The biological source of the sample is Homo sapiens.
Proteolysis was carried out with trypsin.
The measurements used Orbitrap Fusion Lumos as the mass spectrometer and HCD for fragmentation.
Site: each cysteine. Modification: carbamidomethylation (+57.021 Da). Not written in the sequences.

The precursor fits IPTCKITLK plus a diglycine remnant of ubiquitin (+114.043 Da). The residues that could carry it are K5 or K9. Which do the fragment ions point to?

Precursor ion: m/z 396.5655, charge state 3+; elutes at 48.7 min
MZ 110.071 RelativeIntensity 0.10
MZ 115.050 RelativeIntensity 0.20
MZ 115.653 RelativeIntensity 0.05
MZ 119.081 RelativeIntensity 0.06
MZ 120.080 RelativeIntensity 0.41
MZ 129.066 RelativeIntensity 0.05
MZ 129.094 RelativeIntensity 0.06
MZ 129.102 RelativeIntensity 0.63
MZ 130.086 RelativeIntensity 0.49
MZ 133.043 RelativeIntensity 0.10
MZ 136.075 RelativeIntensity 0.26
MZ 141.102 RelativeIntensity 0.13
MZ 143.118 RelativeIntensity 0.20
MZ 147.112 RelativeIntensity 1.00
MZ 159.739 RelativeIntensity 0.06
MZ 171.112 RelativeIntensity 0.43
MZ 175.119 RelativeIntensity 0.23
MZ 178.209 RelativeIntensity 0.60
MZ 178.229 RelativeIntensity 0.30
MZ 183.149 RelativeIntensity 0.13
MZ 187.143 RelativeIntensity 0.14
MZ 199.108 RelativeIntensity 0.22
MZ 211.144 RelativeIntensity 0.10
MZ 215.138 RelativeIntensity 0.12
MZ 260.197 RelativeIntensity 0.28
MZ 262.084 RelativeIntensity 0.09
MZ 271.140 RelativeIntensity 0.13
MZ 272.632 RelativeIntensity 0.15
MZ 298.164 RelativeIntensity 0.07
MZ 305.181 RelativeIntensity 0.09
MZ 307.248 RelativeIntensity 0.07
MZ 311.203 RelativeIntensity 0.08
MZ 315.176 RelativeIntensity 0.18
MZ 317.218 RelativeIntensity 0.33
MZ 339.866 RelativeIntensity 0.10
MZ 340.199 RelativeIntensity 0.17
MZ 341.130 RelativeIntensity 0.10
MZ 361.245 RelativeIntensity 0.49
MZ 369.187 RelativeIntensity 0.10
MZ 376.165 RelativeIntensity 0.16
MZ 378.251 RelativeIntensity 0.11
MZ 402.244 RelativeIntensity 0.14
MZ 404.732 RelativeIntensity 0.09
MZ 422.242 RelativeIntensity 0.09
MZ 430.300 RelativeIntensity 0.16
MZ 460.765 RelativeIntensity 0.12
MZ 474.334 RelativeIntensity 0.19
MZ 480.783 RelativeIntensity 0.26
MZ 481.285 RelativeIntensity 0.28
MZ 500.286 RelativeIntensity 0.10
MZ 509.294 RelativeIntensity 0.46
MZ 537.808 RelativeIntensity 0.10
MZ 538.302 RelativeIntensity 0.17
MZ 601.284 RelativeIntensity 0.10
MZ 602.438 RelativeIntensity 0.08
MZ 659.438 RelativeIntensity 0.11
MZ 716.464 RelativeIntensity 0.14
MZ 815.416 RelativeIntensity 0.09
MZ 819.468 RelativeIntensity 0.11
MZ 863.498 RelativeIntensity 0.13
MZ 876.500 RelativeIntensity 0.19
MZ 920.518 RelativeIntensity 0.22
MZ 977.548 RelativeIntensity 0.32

Supporting ion data: y1 at 147.112, y2 at 260.197 and y3 at 361.245. Fit: K5, not K9. Site = K5; peptide = IPTCK[+114.0429]ITLK.

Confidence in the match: secure
Fragment ions:
y1-H2O 129.102
y1-NH3 130.086
immonium C(cam) 133.043
y1 147.112
a2 183.149
b2 211.144
y2 260.197
y3 361.245
y4 474.334
y8 2+ 537.808
y5 716.464
y6 876.500
y7 977.548